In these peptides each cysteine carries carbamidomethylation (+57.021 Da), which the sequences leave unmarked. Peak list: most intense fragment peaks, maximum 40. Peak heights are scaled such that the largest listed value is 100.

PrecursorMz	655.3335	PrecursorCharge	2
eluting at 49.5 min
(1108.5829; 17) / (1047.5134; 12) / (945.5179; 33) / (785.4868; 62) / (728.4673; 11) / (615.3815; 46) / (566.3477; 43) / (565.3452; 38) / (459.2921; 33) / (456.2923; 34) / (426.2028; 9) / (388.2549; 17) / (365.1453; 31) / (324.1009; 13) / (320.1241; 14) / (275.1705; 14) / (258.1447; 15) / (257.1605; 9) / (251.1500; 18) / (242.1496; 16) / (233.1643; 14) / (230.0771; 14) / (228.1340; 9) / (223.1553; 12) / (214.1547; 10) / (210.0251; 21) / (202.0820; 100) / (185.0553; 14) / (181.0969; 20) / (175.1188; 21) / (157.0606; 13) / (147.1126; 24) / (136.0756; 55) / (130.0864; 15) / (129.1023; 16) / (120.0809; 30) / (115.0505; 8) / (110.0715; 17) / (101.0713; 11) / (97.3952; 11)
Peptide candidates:
* SNYCGLGVALQK | 0.99
Modifications: only the fixed ones
Elemental formula: C56H92N16O18S
Precursor error: +2.2 ppm
Explained intensity: 62%
Bonds covered: 9 of 11
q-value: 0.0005
From protein: Glycosyltransferase (PLOB_00009608, A0ABN8QT91)
Protein positions: 315-326
Measured neutral mass: 1308.652 Da
Fragment matches: 101.07 (Imm-Q), 129.10 (y1-18), 130.09 (y1-17), 136.08 (Imm-Y), 147.11 (y1), 185.06 (b2-17), 202.08 (b2), 214.15 (internal LQ-28), 228.13 (internal GLG), 242.15 (internal LQ), 257.16 (y2-18), 258.14 (y2-17), 275.17 (y2), 324.10 (internal YC), 365.15 (b3), 388.25 (y3), 459.29 (y4), 615.38 (y6), 728.47 (y7), 785.49 (y8), 945.52 (y9), 1108.58 (y10)

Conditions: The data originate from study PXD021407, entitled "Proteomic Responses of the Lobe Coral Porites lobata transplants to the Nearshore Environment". This one is from Porites lobata. Proteins were cut into peptides with trypsin. Note that the data were acquired on Q Exactive with HCD fragmentation.